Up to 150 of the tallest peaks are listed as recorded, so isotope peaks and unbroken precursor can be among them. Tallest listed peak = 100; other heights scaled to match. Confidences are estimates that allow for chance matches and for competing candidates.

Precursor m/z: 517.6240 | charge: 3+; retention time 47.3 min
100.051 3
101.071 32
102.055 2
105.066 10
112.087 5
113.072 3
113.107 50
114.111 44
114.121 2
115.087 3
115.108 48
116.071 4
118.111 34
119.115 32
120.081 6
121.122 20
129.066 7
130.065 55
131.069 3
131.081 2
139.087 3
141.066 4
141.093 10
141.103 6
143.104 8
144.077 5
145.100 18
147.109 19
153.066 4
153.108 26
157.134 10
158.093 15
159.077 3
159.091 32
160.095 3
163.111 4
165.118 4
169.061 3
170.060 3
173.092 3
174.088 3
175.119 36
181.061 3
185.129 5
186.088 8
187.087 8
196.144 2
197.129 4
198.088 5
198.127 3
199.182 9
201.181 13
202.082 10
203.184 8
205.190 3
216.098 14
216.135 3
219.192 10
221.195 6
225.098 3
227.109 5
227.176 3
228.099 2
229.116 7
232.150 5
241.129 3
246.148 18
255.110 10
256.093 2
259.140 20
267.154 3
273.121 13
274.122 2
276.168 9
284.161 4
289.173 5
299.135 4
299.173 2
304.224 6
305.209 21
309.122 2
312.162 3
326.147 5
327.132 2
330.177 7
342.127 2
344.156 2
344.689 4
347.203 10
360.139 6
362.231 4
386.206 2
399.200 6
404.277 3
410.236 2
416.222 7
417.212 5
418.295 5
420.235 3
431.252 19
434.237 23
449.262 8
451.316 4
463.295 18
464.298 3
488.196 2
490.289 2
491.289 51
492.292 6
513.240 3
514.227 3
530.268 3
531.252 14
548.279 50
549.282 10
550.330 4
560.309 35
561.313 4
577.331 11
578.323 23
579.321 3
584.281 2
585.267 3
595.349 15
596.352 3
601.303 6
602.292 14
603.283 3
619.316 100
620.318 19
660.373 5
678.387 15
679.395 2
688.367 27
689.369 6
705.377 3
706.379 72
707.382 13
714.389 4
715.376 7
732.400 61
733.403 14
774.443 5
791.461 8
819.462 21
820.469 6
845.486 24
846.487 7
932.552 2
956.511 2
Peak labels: 175.12 -> y1 +R, 276.17 -> y2 +T, 347.20 -> y3 +A, 434.24 -> y4 +S, 548.28 -> y5 +N, 619.32 -> y6 +A, 732.40 -> y7 +L, 845.49 -> y8 +L, 491.29 -> b1 +(itraq8)-W, 578.32 -> b2 +S, 706.38 -> b3 +Q, 819.46 -> b4 +L, 932.55 -> b5 +L, 158.09 -> y1-17, 259.14 -> y2-17, 330.18 -> y3-17, 416.22 -> y4-18, 417.21 -> y4-17, 530.27 -> y5-18, 531.25 -> y5-17, 601.30 -> y6-18, 602.29 -> y6-17, 714.39 -> y7-18, 715.38 -> y7-17, 956.51 -> y9-17, 560.31 -> b2-18, 688.37 -> b3-18, 463.30 -> a1, 550.33 -> a2, 678.39 -> a3, 131.08 -> int SA-28, 141.07 -> int SA-18, 157.13 -> int LA-28, 159.08 -> int SA, 173.09 -> int AT, 174.09 -> int NS-28, 185.13 -> int LA, 186.09 -> int AN, 198.09 -> int SQ-18, 199.18 -> int LL-28, 202.08 -> int NS, 216.10 -> int SQ, 227.18 -> int LL, 255.11 -> int ANS-18, 273.12 -> int ANS, 299.17 -> int LAN, 344.16 -> int ANSA, 386.21 -> int LANS, 101.07 -> imm Q, 112.09 -> imm R-17, 159.09 -> imm W, 113.11 -> reporter, 114.11 -> reporter, 114.12 -> reporter, 115.11 -> reporter, 118.11 -> reporter, 119.12 -> reporter, 121.12 -> reporter, 160.10 -> imm W 13C, 274.12 -> int ANS 13C, 464.30 -> a1 13C, 492.29 -> b1 13C, 549.28 -> y5 13C, 561.31 -> b2-18 13C, 579.32 -> b2 13C, 620.32 -> y6 13C, 679.40 -> a3 13C, 689.37 -> b3-18 13C, 707.38 -> b3 13C, 733.40 -> y7 13C, 820.47 -> b4 13C, 846.49 -> y8 13C
Call: (itraq8)-WSQLLANSATR
Probability: 0.99
Could also be: none
Modified residues: an iTRAQ 8-plex tag on the N-terminus; Error: -1.1 ppm; Intensity explained: 70%; Bond coverage: 10 of 10; Order not fixed by the main ion series: none

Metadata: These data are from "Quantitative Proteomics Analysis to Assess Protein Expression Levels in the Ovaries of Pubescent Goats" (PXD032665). Sample from Capra hircus. Recorded for this sample: strain: Anhui white goat; material: ovary; itraq mix: prepubertal and pubertal ovaries. The proteins had been digested by trypsin. Mass spectrometer used: Q Exactive HF.